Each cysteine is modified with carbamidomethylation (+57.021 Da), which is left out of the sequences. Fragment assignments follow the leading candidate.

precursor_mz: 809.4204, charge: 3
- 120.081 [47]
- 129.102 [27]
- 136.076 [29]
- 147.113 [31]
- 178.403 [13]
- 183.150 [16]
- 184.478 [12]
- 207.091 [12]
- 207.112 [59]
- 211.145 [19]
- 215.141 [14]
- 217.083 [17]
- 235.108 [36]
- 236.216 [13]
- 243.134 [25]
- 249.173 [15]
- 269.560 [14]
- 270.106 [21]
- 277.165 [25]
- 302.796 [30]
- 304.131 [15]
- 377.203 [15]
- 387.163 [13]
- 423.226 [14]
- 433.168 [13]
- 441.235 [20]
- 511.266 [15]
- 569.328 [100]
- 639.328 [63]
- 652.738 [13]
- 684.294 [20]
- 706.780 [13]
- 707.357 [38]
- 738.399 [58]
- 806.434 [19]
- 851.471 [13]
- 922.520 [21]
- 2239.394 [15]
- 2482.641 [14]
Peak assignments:
| m/z | ion |
|---|---|
| 129.10 | y1-H2O |
| 136.08 | Imm-Y |
| 147.11 | y1 |
| 249.17 | a2 |
| 277.17 | b2 |
| 377.20 | y3 |
| 511.27 | b4 |
| 639.33 | b5 |
| 707.36 | y7 |
| 738.40 | b6 |
| 806.43 | y8 |
| 851.47 | b7 |
| 922.52 | b8 |
Plausible peptides:
1. (+26.02)-HIYAQVIAPNGSETLVAASTTEK | 0.35

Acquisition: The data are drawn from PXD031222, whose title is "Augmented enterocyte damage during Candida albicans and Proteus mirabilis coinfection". The study covers Candida albicans and Proteus mirabilis HI4320. Recorded for this sample: strain: HI4320; medium: KBM cell culture medium; treatment: none (unconditioned medium); time: 5 h. The protein sample was treated with trypsin for digestion. Acquired on Q Exactive HF.